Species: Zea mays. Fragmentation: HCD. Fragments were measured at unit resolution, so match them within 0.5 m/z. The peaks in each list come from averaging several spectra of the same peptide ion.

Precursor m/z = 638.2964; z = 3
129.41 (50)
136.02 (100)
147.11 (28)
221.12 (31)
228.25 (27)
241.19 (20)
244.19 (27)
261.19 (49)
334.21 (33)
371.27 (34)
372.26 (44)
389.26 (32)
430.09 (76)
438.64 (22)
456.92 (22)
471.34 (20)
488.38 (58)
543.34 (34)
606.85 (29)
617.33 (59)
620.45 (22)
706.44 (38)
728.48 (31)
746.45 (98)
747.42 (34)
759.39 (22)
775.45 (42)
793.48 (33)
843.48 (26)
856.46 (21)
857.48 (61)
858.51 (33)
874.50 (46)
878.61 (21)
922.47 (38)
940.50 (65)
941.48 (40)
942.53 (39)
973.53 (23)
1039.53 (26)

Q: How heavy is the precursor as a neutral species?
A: With 1.00728 as the proton mass, (m/z − 1.00728) × 3 = 1911.867 Da.

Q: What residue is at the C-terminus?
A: Lysine, symbol K.

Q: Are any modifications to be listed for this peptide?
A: Yes, the peptide is modified: oxidation on M7.

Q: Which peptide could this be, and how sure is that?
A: YEHLYSM[Oxidation]VQEEVQNK (99%)

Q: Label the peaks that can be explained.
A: y1 +K = 147.11, y2 +N = 261.19, y3 +Q = 389.26, y4 +V = 488.38, y5 +E = 617.33, y6 +E = 746.45, y7 +Q = 874.50, y8 +V = 973.53, b4 = 543.34, b5 +Y = 706.44, b6 +S = 793.48, b7 +M[Oxidation] = 940.50, b8 +V = 1039.53, y2-NH3 = 244.19, y3-H2O = 371.27, y7-H2O = 856.46, b6-H2O = 775.45, Imm-Y = 136.02, y6 13C = 747.42, b7 13C = 941.48